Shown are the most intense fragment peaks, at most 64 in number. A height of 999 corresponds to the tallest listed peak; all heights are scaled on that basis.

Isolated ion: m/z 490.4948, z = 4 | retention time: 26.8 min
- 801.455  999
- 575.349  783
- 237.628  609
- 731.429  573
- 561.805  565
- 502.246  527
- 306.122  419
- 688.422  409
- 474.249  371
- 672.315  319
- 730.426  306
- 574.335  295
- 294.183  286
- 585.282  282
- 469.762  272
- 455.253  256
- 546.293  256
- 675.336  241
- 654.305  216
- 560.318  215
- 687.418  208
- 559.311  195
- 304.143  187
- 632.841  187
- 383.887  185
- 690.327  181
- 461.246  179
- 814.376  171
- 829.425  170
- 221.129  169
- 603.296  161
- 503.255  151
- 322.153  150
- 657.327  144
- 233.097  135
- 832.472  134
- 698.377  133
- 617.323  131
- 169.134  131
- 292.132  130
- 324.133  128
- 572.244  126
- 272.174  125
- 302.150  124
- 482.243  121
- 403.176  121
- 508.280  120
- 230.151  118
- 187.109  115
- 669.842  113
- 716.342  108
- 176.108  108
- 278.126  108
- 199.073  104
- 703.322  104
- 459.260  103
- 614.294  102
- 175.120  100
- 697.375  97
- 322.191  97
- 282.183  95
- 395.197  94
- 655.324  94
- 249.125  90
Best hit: EGHPVTSEPSHPEPAIFK
Certainty: 0.90
Alternatives: n/a
Mods: none; Bond coverage: 6 of 17; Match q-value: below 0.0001; Neutral mass: 1957.950 Da
Peak assignments: int. PAI = 282.183; y2 = 294.183; b6-H2O++ = 302.150; int. PSH-H2O = 304.143; b3-H2O = 306.122; int. PSH = 322.153; b3 = 324.133; int. PEPA = 395.197; b4-H2O = 403.176; y8-NH3++ = 461.246; y8++ = 469.762; b5-H2O = 502.246; int. PEPAI = 508.280; y10++ = 561.805; b6-H2O = 603.296; y11-H2O++ = 617.323; y12++ = 669.842; b7-H2O = 690.327; y7 = 801.455

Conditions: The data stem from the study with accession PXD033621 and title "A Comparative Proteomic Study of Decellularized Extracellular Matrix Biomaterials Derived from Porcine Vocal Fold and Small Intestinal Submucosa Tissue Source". The biological material was derived from Sus scrofa. Sample conditions: material: vocal fold; treatment: decellularized. The protein sample was treated with trypsin for digestion. The data come from Orbitrap Fusion.